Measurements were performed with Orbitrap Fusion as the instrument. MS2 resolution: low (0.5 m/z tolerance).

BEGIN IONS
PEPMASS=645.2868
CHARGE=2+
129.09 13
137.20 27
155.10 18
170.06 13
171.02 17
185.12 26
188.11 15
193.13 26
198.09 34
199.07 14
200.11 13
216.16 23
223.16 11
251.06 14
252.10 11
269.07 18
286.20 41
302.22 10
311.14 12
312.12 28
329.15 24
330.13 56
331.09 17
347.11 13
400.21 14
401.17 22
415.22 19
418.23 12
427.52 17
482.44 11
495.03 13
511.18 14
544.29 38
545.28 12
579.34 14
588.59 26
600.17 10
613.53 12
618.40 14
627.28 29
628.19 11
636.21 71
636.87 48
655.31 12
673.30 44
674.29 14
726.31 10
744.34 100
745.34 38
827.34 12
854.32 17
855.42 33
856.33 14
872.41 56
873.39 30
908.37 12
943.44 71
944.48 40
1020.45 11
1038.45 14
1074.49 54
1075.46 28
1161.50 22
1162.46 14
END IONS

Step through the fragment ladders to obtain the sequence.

Converting the precursor at m/z 645.2868 (2+) to neutral mass gives 1288.559 Da.

y series, reading in from the C-terminus, initial value water plus a proton (19.018):
y 185.12: +166.10 = a gap (residues unknown)
y 286.20: +101.08 = T
y 415.22: +129.02 = E
y 544.29: +129.07 = E
y 673.30: +129.01 = E
y 744.34: +71.04 = A
y 872.41: +128.07 = K/Q
y 943.44: +71.03 = A
y 1074.49: +131.05 = M
y 1161.50: +87.01 = S
Delta mass, final y ion to intact peptide (MH+): 128.07 = K/Q

b series, N-terminal end first, starting from the mass of a proton (1.007):
b2 216.16: +215.15 = possibly K/Q + S, or N + T
b3 347.11: +130.95 = M
b4 418.23: +71.12 = A

Reading, N- to C-terminus: (K/Q)SMA(K/Q)AEEET[166.10 Da] (unresolved stretches are given as masses).

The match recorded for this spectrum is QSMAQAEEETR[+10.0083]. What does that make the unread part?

166.10 = R[+10.0083] (calculated 166.109)
The peptide's calculated mass is 1288.559 Da.

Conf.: confident, 99%
Annotated peaks: y_1 at 185.12, y_2 at 286.20, y_3 at 415.22, y_4 at 544.29, y_5 at 673.30, y_6 at 744.34, y_7 at 872.41, y_8 at 943.44, y_9 at 1074.49, y_10 at 1161.50, b_2 at 216.16, b_3 at 347.11, b_4 at 418.23, y_5-H2O at 655.31, y_6-H2O at 726.31, y_7-NH3 at 855.42, b_2-H2O at 198.09, b_3-H2O at 329.15, b_3-NH3 at 330.13, b_4-H2O at 400.21, b_4-NH3 at 401.17, b_6-NH3 at 600.17, a_2 at 188.11, parent-H2O 2+ at 636.21, y_4 M+1 at 545.28, y_5 M+1 at 674.29, y_6 M+1 at 745.34, y_7-NH3 M+1 at 856.33, y_7 M+1 at 873.39, y_8 M+1 at 944.48, y_9 M+1 at 1075.46, y_10 M+1 at 1162.46